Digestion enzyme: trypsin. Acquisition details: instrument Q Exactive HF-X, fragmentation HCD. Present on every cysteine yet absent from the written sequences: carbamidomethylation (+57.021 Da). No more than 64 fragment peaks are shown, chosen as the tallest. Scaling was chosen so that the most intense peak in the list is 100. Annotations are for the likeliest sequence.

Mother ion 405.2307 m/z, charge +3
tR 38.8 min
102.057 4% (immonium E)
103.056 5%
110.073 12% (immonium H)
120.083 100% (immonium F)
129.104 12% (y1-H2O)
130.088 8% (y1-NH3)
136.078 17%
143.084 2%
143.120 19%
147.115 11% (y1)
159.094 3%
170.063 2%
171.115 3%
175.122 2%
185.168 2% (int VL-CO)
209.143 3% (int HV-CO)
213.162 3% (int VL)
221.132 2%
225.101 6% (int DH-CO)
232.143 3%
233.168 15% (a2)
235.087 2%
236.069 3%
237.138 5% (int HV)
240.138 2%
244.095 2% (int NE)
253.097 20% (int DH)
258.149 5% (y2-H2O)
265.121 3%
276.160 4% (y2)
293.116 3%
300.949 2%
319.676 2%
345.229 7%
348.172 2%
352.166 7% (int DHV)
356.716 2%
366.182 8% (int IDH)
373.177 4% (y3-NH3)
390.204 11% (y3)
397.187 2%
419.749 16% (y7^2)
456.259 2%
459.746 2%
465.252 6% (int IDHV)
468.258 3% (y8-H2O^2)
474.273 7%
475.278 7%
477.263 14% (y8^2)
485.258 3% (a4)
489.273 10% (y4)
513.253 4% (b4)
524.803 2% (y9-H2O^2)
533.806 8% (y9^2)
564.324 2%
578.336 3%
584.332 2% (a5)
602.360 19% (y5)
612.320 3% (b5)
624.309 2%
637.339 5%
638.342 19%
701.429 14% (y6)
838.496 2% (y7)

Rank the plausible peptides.
- FIDHVLVNEK 99%